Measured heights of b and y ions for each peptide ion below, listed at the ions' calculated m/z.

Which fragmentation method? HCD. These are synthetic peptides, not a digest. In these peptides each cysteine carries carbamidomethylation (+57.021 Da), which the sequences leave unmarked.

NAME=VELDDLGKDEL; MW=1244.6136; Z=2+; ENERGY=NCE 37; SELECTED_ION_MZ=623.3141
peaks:
132.102;0.076 y1
229.118;1.000 b2
342.202;0.025 b3
376.171;0.020 y3
457.229;0.053 b4
504.266;0.188 y4
561.288;0.346 y5
572.256;0.027 b5
674.372;0.161 y6
789.399;0.104 y7
904.426;0.167 y8
985.484;0.015 b9
1017.510;0.135 y9
1146.552;0.040 y10

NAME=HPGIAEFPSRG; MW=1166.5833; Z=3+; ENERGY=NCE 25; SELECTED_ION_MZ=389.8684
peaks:
208.616;0.303 y4^2
232.140;0.008 y2
235.119;0.125 b2
282.150;0.042 y5^2
292.140;0.015 b3
303.156;0.016 b6^2
319.172;0.108 y3
405.224;0.109 b4
416.225;1.000 y4
476.262;0.151 b5
563.294;0.142 y5
605.304;0.517 b6
692.336;0.024 y6
752.373;0.058 b7
763.373;0.006 y7

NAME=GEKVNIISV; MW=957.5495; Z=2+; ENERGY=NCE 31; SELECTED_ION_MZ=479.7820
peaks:
118.086;0.323 y1
187.071;0.034 b2
205.118;1.000 y2
264.642;0.009 b5^2
315.166;0.069 b3
318.202;0.027 y3
321.184;0.010 b6^2
414.235;0.129 b4
421.243;0.029 b8^2
528.278;0.267 b5
641.362;0.762 b6
754.446;0.168 b7
772.493;0.021 y7
841.478;0.034 b8

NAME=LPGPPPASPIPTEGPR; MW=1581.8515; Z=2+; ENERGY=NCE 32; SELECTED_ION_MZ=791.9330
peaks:
175.119;0.013 y1
211.144;0.090 b2
268.166;0.058 b3
272.172;0.015 y2
329.193;0.172 y3
365.218;0.116 b4
458.236;0.007 y4
462.271;0.033 b5
477.256;0.011 y9^2
561.301;0.080 y11^2
609.828;0.686 y12^2
630.361;0.029 b7
656.336;0.162 y6
658.354;1.000 y13^2
686.865;0.213 y14^2
717.393;0.035 b8
735.391;0.439 y15^2
769.420;0.015 y7
814.446;0.014 b9
866.473;0.369 y8
927.530;0.051 b10
953.505;0.167 y9
1024.542;0.078 y10
1121.595;0.540 y11
1218.648;0.713 y12
1254.673;0.028 b13
1315.700;0.091 y13
1372.722;0.311 y14
1469.775;0.014 y15

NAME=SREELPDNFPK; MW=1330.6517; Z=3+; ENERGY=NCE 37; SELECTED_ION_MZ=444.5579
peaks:
147.113;0.061 y1
244.140;0.071 b2
244.166;0.351 y2
251.616;0.011 b4^2
308.158;0.004 b5^2
359.182;0.116 y6^2
373.183;0.155 b3
391.234;0.058 y3
414.198;0.003 b7^2
471.220;0.006 b8^2
502.226;1.000 b4
505.277;0.093 y4
615.310;0.134 b5
620.304;0.143 y5
717.357;0.193 y6
827.389;0.011 b7
941.432;0.007 b8

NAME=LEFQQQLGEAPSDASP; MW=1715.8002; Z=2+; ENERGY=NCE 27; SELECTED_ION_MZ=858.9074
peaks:
116.071;1.000 y1
203.103;0.602 y2
243.134;0.177 b2
390.202;0.111 b3
518.261;0.161 b4
573.251;0.756 y6
644.289;0.431 y7
646.320;0.181 b5
774.378;0.390 b6
830.353;0.089 y9
887.462;0.528 b7
943.437;0.118 y10
944.484;0.103 b8
1073.526;0.443 b9
1144.563;0.676 b10
1443.675;0.066 b13
1514.712;0.084 b14

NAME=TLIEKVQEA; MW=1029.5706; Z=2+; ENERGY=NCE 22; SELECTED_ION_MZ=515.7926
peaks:
215.139;0.787 b2
219.098;0.055 y2
328.223;0.108 b3
347.156;0.025 y3
406.747;0.016 b7^2
408.727;0.246 y7^2
446.225;0.014 y4
457.266;0.051 b4
465.269;0.046 y8^2
471.269;0.115 b8^2
574.320;0.076 y5
585.361;0.009 b5
684.429;0.037 b6
703.362;0.348 y6
812.488;0.099 b7
816.446;1.000 y7
929.530;0.013 y8
941.530;0.016 b8

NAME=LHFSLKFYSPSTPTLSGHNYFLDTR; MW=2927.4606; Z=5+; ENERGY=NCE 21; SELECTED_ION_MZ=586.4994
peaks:
175.119;0.018 y1
251.150;0.152 b2
276.167;0.337 y2
391.194;0.072 y3
398.219;0.053 b3
441.554;0.031 y11^3
485.251;0.019 b4
504.278;0.097 y4
507.588;1.000 y13^3
518.784;0.031 b8^2
536.280;0.031 b14^3
541.271;0.067 y14^3
561.770;0.083 y9^2
562.300;0.169 b9^2
598.335;0.024 b5
602.986;0.024 b16^3
605.286;0.330 y10^2
651.346;0.100 y5
654.343;0.196 b11^2
661.828;0.309 y11^2
704.867;0.263 b12^2
712.352;0.202 y12^2
753.393;0.041 b13^2
760.878;0.546 y13^2
803.917;0.038 b14^2
1123.594;0.026 b9

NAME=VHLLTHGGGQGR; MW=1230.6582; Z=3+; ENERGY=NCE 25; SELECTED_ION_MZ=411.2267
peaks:
175.119;0.009 y1
180.603;0.001 y3^2
232.140;0.008 y2
237.135;0.421 b2
237.625;0.003 y5^2
266.135;0.007 y6^2
334.665;0.267 y7^2
350.219;0.079 b3
351.208;0.062 b6^2
360.199;0.006 y3
379.719;0.034 b7^2
385.189;0.252 y8^2
408.230;0.009 b8^2
417.220;0.027 y4
436.741;0.004 b9^2
441.731;0.199 y9^2
463.303;0.016 b4
474.242;0.112 y5
498.273;1.000 y10^2
500.770;0.004 b10^2
529.281;0.003 b11^2
531.263;0.495 y6
564.350;0.034 b5
566.802;0.146 y11^2
668.322;0.064 y7
701.409;0.001 b6
769.370;0.061 y8
882.454;0.021 y9
995.538;0.002 y10

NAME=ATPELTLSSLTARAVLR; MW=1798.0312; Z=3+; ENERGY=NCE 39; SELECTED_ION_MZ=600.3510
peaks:
173.092;0.121 b2
175.119;0.406 y1
270.145;0.039 b3
288.203;0.039 y2
450.293;0.037 y8^2
458.309;0.048 y4
493.809;0.051 y9^2
537.325;0.296 y10^2
593.867;0.359 y11^2
644.391;0.735 y12^2
700.933;1.000 y13^2
706.891;0.026 b14^2
765.454;0.706 y14^2
813.981;0.411 y15^2
1073.643;0.028 y10

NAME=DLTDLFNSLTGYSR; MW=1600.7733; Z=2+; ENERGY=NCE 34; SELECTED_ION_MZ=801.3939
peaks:
175.119;0.235 y1
229.118;0.486 b2
262.151;0.106 y2
330.166;0.217 b3
425.214;0.067 y3
445.193;0.333 b4
482.236;0.238 y4
558.277;0.120 b5
583.283;0.437 y5
687.338;0.040 y12^2
696.367;0.240 y6
705.345;0.040 b6
783.400;0.408 y7
897.442;0.712 y8
1044.511;1.000 y9
1157.595;0.266 y10
1272.622;0.277 y11
1373.670;0.163 y12

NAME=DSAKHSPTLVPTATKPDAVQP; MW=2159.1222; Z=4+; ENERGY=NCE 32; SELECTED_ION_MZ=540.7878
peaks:
116.071;1.000 y1
203.066;0.028 b2
244.129;0.022 y2
377.708;0.015 y7^2
402.198;0.010 b4
412.219;0.025 b12^3
412.698;0.061 b8^2
469.241;0.322 b9^2
469.581;0.010 b14^3
518.775;0.419 b10^2
567.301;0.023 b11^2
606.651;0.023 b18^3
612.335;0.028 y12^2
617.825;0.013 b12^2
626.289;0.054 b6
653.344;0.021 b13^2
653.362;0.021 y19^3
703.867;0.023 b14^2
754.409;0.015 y7
811.443;0.023 y16^2
824.390;0.016 b8
909.473;0.064 b18^2
937.474;0.067 b9
959.007;0.015 b19^2
1036.542;0.186 b10

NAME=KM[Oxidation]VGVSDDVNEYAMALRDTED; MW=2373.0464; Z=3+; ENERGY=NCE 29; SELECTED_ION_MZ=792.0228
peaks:
134.045;0.349 y1
375.206;0.104 b3
531.296;0.309 b5
595.772;0.573 b11^2
635.263;0.440 y5
677.303;0.133 b12^2
712.822;0.195 b13^2
748.347;0.656 y6
819.384;0.864 y7
848.382;0.391 b8
947.450;0.371 b9
948.453;0.278 b17^2
950.425;1.000 y8
1021.462;0.741 y9
1056.490;0.189 b19^2
1061.493;0.180 b10
1184.525;0.283 y10
1190.536;0.291 b11

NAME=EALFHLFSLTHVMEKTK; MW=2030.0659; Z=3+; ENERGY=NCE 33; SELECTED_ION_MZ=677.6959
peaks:
147.113;0.658 y1
201.087;0.906 b2
248.160;0.441 y2
314.171;0.473 b3
376.255;0.205 y3
436.737;0.509 y7^2
487.260;0.281 y8^2
505.298;0.283 y4
587.318;0.187 y10^2
598.298;0.371 b5
636.339;0.815 y5
648.840;0.190 b11^2
660.853;0.434 y11^2
698.375;0.181 b12^2
711.382;0.306 b6
717.395;0.541 y12^2
735.407;1.000 y6
785.924;0.564 y13^2
828.416;0.104 b14^2
858.451;0.173 b7
859.458;0.465 y14^2
872.466;0.401 y7
892.464;0.097 b15^2
945.483;0.275 b8
973.514;0.337 y8
1058.567;0.082 b9
1086.598;0.063 y9
1159.615;0.179 b10
1173.630;0.191 y10
1320.698;0.342 y11
1433.782;0.063 y12